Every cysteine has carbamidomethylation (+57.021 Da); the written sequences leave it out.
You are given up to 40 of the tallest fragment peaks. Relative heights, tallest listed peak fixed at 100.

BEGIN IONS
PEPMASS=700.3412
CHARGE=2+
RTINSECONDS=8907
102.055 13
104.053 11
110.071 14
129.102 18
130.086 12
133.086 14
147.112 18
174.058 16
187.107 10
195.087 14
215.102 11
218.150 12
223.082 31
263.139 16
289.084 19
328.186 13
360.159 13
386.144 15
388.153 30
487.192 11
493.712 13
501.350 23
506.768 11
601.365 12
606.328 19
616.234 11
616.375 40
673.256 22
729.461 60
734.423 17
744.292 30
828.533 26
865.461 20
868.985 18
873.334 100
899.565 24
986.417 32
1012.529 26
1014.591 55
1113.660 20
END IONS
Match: (+42.01)-MDVFMKGLSMAK
How sure: 99%
Competing matches: none
Elemental formula: C61H102N14O17S3
Calculated monoisotopic mass: 1398.6710 Da
Backbone bonds with an ion: 8 of 11
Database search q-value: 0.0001
Protein match: Beta-synuclein (SNCB, Q16143)
Observed mass: 1398.668 Da
Ion assignments:
147.112,y1
218.150,y2
606.328,y6
734.423,y7
865.461,y8
1012.529,y9
506.768,y9++
174.058,b1
289.084,b2
388.153,b3
129.102,y1-H2O
130.086,y1-NH3
360.159,a3
104.053,Imm-M

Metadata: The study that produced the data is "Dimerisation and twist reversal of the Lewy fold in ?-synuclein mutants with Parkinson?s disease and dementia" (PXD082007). The sample was obtained from Homo sapiens. The enzyme used for digestion was trypsin. The method of fragmentation was HCD.